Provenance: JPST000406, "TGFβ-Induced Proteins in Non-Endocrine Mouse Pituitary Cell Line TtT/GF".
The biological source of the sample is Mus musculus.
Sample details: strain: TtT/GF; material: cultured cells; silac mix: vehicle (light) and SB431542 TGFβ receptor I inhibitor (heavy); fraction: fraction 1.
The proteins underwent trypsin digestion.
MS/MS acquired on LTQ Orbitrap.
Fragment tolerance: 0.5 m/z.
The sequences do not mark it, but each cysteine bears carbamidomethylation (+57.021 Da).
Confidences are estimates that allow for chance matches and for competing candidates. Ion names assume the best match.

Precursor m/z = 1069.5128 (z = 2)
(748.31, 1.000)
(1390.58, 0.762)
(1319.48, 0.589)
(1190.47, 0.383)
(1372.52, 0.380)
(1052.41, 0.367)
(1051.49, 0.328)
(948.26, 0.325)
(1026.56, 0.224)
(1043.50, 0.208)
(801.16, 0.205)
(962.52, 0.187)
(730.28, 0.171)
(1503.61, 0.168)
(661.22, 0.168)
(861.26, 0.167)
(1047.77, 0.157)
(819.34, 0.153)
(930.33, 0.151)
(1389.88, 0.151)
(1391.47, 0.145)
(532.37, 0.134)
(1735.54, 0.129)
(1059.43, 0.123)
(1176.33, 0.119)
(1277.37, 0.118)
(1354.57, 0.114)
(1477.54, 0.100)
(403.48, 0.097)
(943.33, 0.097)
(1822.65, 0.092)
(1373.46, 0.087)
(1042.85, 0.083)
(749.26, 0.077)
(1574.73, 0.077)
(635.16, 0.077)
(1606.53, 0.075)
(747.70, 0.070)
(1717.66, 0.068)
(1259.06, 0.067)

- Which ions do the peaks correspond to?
  748.31 -> y_6 or b_7, 1390.58 -> y_12, 1319.48 -> y_11, 1190.47 -> y_10, 1372.52 -> b_13-H2O, 948.26 -> b_9, 1043.50 -> b_10-H2O, 801.16 -> b_8-H2O, 962.52 -> y_8, 730.28 -> b_7-H2O or y_6-H2O, 1503.61 -> y_13, 661.22 -> y_5, 861.26 -> y_7, 819.34 -> b_8, 930.33 -> b_9-H2O, 1391.47 -> y_12 isotope, 532.37 -> y_4, 1735.54 -> b_16, 1059.43 -> y_9-H2O, 1176.33 -> b_11, 1277.37 -> b_12, 1477.54 -> b_14, 1822.65 -> b_17, 1373.46 -> b_13-H2O isotope, 1574.73 -> y_14, 635.16 -> b_6, 1606.53 -> b_15, 1717.66 -> b_16-H2O

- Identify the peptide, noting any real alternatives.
    TAFDEAIAELDTLSEESYK[Label:13C(6)], probability 0.99

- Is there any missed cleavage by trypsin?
  No missed sites.

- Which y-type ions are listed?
  y4, y5, y7, y8, y10, y11, y12, y13 and y14.